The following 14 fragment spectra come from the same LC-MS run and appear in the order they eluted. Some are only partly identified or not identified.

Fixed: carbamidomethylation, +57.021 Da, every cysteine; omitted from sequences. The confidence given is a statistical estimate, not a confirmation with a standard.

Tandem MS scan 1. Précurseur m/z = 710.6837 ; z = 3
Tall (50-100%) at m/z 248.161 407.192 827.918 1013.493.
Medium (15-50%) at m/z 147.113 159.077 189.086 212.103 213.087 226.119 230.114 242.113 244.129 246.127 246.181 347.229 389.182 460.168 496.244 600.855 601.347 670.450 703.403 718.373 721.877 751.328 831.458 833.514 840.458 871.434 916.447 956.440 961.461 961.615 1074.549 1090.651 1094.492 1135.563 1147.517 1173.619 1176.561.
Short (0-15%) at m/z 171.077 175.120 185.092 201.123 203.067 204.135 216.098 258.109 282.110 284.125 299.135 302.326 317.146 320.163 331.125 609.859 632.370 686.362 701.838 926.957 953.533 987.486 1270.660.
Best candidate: ASTQSPDATSTELHAASVEVK at M+1
P(correct): 99%
Fragment assignments: 147.113 (y1), 246.181 (y2), 632.370 (y6), 703.403 (y7), 840.458 (y8), 953.533 (y9), 1270.660 (y12), 686.362 (y13(2+)), 721.877 (y14(2+)), 827.918 (y16(2+)), 871.434 (y17(2+)), 159.077 (b2), 926.957 (y18-17(2+)), 242.113 (b3-18), 212.103 (internal-AAS-18), 230.114 (internal-AAS), 284.125 (internal-PDA), 299.135 (internal-STQ-18), 317.146 (internal-STQ)

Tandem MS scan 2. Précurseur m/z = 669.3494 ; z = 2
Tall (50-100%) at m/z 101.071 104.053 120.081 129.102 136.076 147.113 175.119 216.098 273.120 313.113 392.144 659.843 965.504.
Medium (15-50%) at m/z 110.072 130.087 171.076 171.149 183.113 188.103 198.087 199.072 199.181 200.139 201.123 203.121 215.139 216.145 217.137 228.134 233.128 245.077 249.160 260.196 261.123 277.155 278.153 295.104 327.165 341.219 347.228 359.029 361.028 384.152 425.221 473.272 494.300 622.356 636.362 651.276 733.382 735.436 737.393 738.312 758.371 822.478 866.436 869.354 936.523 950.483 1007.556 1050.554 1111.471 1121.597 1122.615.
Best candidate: QSNANSLQFSLK at M+1
P(correct): 99%
Fragment assignments: 147.113 (y1), 260.196 (y2), 347.228 (y3), 494.300 (y4), 622.356 (y5), 735.436 (y6), 822.478 (y7), 936.523 (y8), 1007.556 (y9), 1121.597 (y10), 216.098 (b2), 129.102 (y1-18), 130.087 (y1-17), 198.087 (b2-18), 199.072 (b2-17), 313.113 (b3-17), 384.152 (b4-17), 101.071 (a1), 188.103 (a2), 659.843 (p-18(2+)), 273.120 (internal-SNA), 120.081 (Imm-F)

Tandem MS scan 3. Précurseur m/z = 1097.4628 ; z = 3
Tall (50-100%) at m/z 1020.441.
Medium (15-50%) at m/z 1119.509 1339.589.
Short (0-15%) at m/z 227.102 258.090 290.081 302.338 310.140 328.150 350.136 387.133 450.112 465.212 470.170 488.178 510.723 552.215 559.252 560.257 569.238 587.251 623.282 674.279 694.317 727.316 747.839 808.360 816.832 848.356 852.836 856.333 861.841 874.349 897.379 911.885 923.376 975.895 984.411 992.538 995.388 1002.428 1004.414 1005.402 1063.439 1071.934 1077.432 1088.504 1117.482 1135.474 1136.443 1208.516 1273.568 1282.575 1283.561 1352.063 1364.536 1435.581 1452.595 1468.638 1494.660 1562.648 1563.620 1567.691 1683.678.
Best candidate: CPETVSAEKDGVCECVEGYVPDNAGTGCTK at M+1
P(correct): 99%
Fragment assignments: 465.212 (y4), 623.282 (y6), 694.317 (y7), 808.360 (y8), 923.376 (y9), 1020.441 (y10), 510.723 (y10(2+)), 1119.509 (y11), 560.257 (y11(2+)), 1282.575 (y12), 1339.589 (y13), 1468.638 (y14), 1567.691 (y15), 1208.516 (y22(2+)), 1352.063 (y25(2+)), 258.090 (b2), 387.133 (b3), 488.178 (b4), 587.251 (b5), 674.279 (b6), 874.349 (b8), 1117.482 (b10), 559.252 (b10(2+)), 1273.568 (b12), 1562.648 (b14), 861.841 (b15(2+)), 975.895 (b17(2+)), 1004.414 (b18(2+)), 1135.474 (b20(2+)), 1002.428 (y10-18), 470.170 (b4-18), 569.238 (b5-18), 727.316 (b7-18), 852.836 (b15-18(2+)), 1077.432 (b19-17(2+)), 1563.620 (b29-17(2+)), 227.102 (internal-PE), 290.081 (internal-CE), 310.140 (internal-PET-18), 328.150 (internal-PET), 350.136 (internal-EGY), 450.112 (internal-CEC)

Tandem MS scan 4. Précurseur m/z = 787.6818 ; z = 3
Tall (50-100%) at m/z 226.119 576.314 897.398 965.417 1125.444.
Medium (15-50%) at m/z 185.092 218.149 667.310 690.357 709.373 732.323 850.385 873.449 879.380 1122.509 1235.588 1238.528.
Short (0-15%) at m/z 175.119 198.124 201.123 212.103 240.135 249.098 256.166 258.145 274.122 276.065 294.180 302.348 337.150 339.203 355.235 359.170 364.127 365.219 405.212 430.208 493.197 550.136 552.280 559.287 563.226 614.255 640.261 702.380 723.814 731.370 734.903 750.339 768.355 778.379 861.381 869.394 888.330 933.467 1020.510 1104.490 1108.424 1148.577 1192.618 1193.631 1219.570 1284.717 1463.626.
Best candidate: KEFFDTEPQLCDCNPNFAK at M+1
P(correct): 99%
Fragment assignments: 218.149 (y2), 365.219 (y3), 240.135 (y4(2+)), 576.314 (y5), 690.357 (y6), 850.385 (y7), 965.417 (y8), 1125.444 (y9), 563.226 (y9(2+)), 1238.528 (y10), 1463.626 (y12), 732.323 (y12(2+)), 258.145 (b2), 405.212 (b3), 552.280 (b4), 667.310 (b5), 768.355 (b6), 897.398 (b7), 1122.509 (b9), 1235.588 (b10), 201.123 (y2-17), 559.287 (y5-17), 1108.424 (y9-17), 723.814 (y12-17(2+)), 750.339 (b6-18), 879.380 (b7-18), 1104.490 (b9-18), 198.124 (internal-PQ-28), 212.103 (internal-NP), 226.119 (internal-PQ), 274.122 (internal-LC), 276.065 (internal-CD), 339.203 (internal-PQL), 359.170 (internal-PNF), 430.208 (internal-PNFA), 550.136 (internal-CDCN), 614.255 (internal-PQLCD)

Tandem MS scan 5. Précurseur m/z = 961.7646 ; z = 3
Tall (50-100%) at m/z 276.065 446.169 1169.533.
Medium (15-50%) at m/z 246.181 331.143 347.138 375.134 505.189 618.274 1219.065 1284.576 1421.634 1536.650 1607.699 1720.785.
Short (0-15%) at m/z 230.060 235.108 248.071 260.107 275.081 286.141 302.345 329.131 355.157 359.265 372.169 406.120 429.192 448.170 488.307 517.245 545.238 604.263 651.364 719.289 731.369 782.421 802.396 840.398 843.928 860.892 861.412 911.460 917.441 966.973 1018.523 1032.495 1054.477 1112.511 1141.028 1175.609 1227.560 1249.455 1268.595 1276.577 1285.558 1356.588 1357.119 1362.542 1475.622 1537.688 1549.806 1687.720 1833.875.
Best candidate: AVCDVGGCMVIIADHGNSDEMYEIVK at M+1
P(correct): 99%
Fragment assignments: 246.181 (y2), 359.265 (y3), 488.307 (y4), 651.364 (y5), 782.421 (y6), 911.460 (y7), 1227.560 (y10), 1284.576 (y11), 1421.634 (y12), 1536.650 (y13), 1607.699 (y14), 1720.785 (y15), 860.892 (y15(2+)), 1833.875 (y16), 917.441 (y16(2+)), 966.973 (y17(2+)), 1032.495 (y18(2+)), 1112.511 (y19(2+)), 1141.028 (y20(2+)), 1169.533 (y21(2+)), 1219.065 (y22(2+)), 1276.577 (y23(2+)), 1356.588 (y24(2+)), 331.143 (b3), 446.169 (b4), 545.238 (b5), 517.245 (a5), 248.071 (internal-CD-28), 260.107 (internal-VC), 275.081 (internal-GGC), 276.065 (internal-CD), 375.134 (internal-VCD), 406.120 (internal-GGCM), 448.170 (internal-GCMV)

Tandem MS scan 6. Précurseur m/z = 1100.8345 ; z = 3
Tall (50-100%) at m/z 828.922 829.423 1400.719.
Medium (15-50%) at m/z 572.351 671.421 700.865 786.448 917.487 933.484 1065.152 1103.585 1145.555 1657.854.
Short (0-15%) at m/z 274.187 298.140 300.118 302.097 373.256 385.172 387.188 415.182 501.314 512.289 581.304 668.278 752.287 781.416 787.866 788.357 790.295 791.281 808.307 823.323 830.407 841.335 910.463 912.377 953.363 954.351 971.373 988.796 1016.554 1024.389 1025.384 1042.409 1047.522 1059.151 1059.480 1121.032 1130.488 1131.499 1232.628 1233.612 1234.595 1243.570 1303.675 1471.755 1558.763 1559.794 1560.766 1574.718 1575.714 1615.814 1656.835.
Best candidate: GANDESAYYAP[Oxidation]DSYYGSAPAESVMDVAQVVR at M+2
P(correct): 90%
Fragment assignments: 274.187 (y2), 373.256 (y3), 501.314 (y4), 572.351 (y5), 671.421 (y6), 786.448 (y7), 917.487 (y8), 1016.554 (y9), 1103.585 (y10), 1232.628 (y11), 1303.675 (y12), 1400.719 (y13), 700.865 (y13(2+)), 1471.755 (y14), 1615.814 (y16), 808.307 (b8), 971.373 (b9), 1042.409 (b10), 790.295 (b8-18), 791.281 (b8-17), 953.363 (b9-18), 954.351 (b9-17), 1024.389 (b10-18), 1025.384 (b10-17), 298.140 (internal-PAE), 300.118 (internal-AP[Oxidation]D), 385.172 (internal-PAES), 387.188 (internal-AESV)

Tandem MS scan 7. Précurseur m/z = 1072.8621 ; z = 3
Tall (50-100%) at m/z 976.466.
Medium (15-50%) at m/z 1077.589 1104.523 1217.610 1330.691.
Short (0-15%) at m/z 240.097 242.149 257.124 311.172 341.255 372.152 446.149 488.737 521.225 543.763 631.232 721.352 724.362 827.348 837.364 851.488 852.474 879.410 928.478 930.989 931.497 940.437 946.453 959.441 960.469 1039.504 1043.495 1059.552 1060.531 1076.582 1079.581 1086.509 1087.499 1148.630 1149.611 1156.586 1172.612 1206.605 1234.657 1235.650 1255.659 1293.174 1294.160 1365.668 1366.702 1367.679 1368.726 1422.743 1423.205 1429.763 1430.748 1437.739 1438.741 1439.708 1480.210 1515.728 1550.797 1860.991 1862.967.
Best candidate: NAADGSDPVLMESEKELVIIQPGTSICWR at M+1
P(correct): 99%
Fragment assignments: 521.225 (y3), 721.352 (y5), 879.410 (y7), 976.466 (y8), 488.737 (y8(2+)), 1104.523 (y9), 1217.610 (y10), 1330.691 (y11), 1429.763 (y12), 1293.174 (y22(2+)), 257.124 (b3), 372.152 (b4), 631.232 (b7), 827.348 (b9), 940.437 (b10), 837.364 (b16(2+)), 959.441 (y8-17), 1086.509 (y9-18), 1087.499 (y9-17), 543.763 (y9-18(2+)), 1235.650 (y21-18(2+)), 240.097 (b3-17), 242.149 (internal-IQ)

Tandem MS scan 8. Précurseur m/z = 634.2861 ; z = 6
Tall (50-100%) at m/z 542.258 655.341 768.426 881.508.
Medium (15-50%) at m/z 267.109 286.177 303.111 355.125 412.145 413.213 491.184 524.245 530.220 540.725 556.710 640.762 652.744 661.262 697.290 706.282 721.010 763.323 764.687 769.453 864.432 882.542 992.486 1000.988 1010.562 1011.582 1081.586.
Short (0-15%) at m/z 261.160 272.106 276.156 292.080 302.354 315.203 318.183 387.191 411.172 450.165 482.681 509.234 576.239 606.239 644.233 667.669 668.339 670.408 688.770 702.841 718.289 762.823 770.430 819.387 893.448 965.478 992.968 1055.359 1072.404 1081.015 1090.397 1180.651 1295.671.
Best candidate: EENGMKDNDGMTALMCAAMHGHTDVAELLLEHEK at M+3
P(correct): 90%
Fragment assignments: 276.156 (y2), 413.213 (y3), 542.258 (y4), 655.341 (y5), 768.426 (y6), 881.508 (y7), 1010.562 (y8), 1081.586 (y9), 1180.651 (y10), 1295.671 (y11), 864.432 (y15(2+)), 965.478 (y17(2+)), 1000.988 (y18(2+)), 667.669 (y18(3+)), 1081.015 (y19(2+)), 721.010 (y19(3+)), 764.687 (y20(3+)), 1090.397 (b10), 524.245 (y4-18), 992.486 (y18-17(2+)), 355.125 (b3-18), 412.145 (b4-18), 1072.404 (b10-18), 652.744 (b12-18(2+)), 688.770 (b13-17(2+)), 267.109 (internal-EH), 286.177 (internal-TAL), 292.080 (internal-MC), 303.111 (internal-NGM), 509.234 (internal-LEHE)

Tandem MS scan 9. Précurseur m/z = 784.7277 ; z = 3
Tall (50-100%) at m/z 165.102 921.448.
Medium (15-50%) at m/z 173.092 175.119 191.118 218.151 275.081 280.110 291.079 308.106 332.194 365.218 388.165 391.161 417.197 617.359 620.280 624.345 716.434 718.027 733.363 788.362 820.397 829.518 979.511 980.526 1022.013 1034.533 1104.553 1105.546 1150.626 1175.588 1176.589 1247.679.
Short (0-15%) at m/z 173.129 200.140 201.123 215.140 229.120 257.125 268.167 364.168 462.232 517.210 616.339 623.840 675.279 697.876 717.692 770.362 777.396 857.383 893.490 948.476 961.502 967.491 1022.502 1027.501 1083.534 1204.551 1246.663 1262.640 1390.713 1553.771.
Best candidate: NCLETGISTIDILTSICQGQK at M+1
P(correct): 99%
Fragment assignments: 332.194 (y3), 620.280 (y5), 733.363 (y6), 820.397 (y7), 921.448 (y8), 1034.533 (y9), 1262.640 (y11), 275.081 (b2), 388.165 (b3), 517.210 (b4), 675.279 (b6), 788.362 (b7), 1204.551 (b11), 857.383 (b8-18), 417.197 (internal-STID)

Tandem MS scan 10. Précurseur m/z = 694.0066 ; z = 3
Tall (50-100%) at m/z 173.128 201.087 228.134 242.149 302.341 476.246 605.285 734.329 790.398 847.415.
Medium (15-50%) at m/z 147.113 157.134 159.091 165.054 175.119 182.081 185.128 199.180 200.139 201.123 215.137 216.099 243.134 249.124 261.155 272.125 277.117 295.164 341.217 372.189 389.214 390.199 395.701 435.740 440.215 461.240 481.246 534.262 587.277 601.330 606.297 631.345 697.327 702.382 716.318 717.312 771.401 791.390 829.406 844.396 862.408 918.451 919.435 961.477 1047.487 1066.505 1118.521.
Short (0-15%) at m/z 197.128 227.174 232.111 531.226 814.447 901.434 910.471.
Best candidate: LQFELACVAEALEESQNK at M+1
P(correct): 99%
Fragment assignments: 147.113 (y1), 261.155 (y2), 476.246 (y4), 605.285 (y5), 734.329 (y6), 847.415 (y7), 918.451 (y8), 1047.487 (y9), 1118.521 (y10), 919.435 (y16(2+)), 242.149 (b2), 389.214 (b3), 631.345 (b5), 702.382 (b6), 862.408 (b7), 961.477 (b8), 587.277 (y5-18), 716.318 (y6-18), 717.312 (y6-17), 829.406 (y7-18), 901.434 (y8-17), 372.189 (b3-17), 844.396 (b7-18), 157.134 (internal-LA-28), 185.128 (internal-LA), 201.087 (internal-AE), 215.137 (internal-EL-28), 216.099 (internal-SQ), 243.134 (internal-EL), 249.124 (internal-FE-28), 272.125 (internal-AEA), 277.117 (internal-FE), 390.199 (internal-FEL), 461.240 (internal-FELA)

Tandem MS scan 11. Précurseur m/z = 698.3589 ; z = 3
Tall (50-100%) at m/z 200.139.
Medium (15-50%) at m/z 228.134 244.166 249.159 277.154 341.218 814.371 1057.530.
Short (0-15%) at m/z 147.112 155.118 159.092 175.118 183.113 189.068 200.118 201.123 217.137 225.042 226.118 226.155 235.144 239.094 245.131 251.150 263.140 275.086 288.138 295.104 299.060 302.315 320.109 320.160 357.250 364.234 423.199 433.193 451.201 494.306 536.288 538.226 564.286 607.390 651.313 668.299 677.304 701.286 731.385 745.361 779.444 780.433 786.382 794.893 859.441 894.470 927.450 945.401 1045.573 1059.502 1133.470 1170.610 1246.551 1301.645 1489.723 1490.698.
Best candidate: NILYVGMMLYDGDLHLPK at M+1
P(correct): 99%
Fragment assignments: 147.112 (y1), 244.166 (y2), 357.250 (y3), 494.306 (y4), 607.390 (y5), 779.444 (y7), 894.470 (y8), 1057.530 (y9), 1170.610 (y10), 1301.645 (y11), 1489.723 (y13), 745.361 (y13(2+)), 794.893 (y14(2+)), 228.134 (b2), 341.218 (b3), 226.155 (y2-18), 786.382 (y14-17(2+)), 200.139 (a2), 189.068 (internal-GM), 217.137 (internal-ML-28), 235.144 (internal-YV-28), 245.131 (internal-ML), 249.159 (internal-LY-28), 251.150 (internal-LH), 263.140 (internal-YV), 277.154 (internal-LY), 288.138 (internal-VGM), 320.109 (internal-GMM), 320.160 (internal-YVG), 364.234 (internal-LHL), 423.199 (internal-GDLH), 433.193 (internal-GMML), 451.201 (internal-YVGM)

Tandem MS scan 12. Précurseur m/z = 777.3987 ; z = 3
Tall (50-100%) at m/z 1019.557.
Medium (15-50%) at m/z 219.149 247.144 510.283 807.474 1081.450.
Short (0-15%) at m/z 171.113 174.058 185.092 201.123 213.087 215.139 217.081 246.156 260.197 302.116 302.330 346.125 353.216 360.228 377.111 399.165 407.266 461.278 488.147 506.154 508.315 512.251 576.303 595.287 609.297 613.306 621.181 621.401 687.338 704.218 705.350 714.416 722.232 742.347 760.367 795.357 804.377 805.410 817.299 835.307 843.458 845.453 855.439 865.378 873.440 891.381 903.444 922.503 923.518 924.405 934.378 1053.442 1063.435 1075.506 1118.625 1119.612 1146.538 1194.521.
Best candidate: no peptide assigned

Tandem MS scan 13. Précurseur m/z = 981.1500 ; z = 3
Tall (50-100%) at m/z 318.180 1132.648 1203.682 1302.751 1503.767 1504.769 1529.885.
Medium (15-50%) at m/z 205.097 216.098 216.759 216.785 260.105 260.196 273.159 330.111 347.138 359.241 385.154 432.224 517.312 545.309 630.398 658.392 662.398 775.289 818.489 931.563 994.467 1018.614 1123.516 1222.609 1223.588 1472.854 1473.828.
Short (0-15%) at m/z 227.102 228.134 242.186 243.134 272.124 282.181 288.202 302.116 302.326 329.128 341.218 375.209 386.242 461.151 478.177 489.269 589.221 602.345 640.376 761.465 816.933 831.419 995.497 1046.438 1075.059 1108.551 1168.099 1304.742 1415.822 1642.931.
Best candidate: QSMMQWAEAMLKPALVEYNDINDIK at M+3
P(correct): 90%
Fragment assignments: 260.196 (y2), 489.269 (y4), 602.345 (y5), 831.419 (y7), 994.467 (y8), 1123.516 (y9), 1222.609 (y10), 1503.767 (y13), 216.098 (b2), 347.138 (b3), 478.177 (b4), 242.186 (y2-18), 329.128 (b3-18), 330.111 (b3-17), 461.151 (b4-17), 589.221 (b5-17), 775.289 (b6-17), 272.124 (internal-AEA), 282.181 (internal-PAL), 1504.769 (y13 isotope)

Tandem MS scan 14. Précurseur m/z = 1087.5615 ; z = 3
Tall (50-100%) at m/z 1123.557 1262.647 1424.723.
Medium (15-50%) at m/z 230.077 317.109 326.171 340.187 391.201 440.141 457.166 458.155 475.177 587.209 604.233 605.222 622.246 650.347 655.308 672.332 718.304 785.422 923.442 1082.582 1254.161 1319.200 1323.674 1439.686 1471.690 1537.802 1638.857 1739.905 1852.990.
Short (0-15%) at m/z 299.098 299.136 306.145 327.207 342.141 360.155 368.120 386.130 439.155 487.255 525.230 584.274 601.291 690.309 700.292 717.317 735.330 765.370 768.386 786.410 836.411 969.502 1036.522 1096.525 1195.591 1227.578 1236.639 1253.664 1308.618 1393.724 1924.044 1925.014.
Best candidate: DNSSAFLPLEFNALTTITSISLSADNSSSKK at M+2
P(correct): 90%
Fragment assignments: 650.347 (y6), 765.370 (y7), 836.411 (y8), 923.442 (y9), 1036.522 (y10), 1123.557 (y11), 1236.639 (y12), 1323.674 (y13), 1424.723 (y14), 1537.802 (y15), 1638.857 (y16), 1739.905 (y17), 1852.990 (y18), 1262.647 (y24(2+)), 1319.200 (y25(2+)), 230.077 (b2), 317.109 (b3), 475.177 (b5), 622.246 (b6), 735.330 (b7), 1253.664 (y24-18(2+)), 299.098 (b3-18), 386.130 (b4-18), 457.166 (b5-18), 458.155 (b5-17), 604.233 (b6-18), 605.222 (b6-17), 717.317 (b7-18), 718.304 (b7-17), 306.145 (internal-SAF), 340.187 (internal-PLE), 487.255 (internal-PLEF), 672.332 (internal-PLEFNA), 1254.161 (y24-18(2+) isotope)

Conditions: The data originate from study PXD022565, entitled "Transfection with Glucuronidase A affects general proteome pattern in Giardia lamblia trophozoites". In terms of species, the sample is from Giardia duodenalis assemblage B. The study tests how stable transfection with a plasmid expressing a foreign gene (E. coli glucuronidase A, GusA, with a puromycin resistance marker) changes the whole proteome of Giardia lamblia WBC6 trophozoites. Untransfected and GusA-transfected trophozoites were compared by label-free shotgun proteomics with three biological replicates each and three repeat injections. The sample: strain: WBC6; material: trophozoites; genotype: wild type (untransfected); medium: modified TYI-S-33. Proteolysis: trypsin. Which instrument and fragmentation? Q Exactive HF and HCD.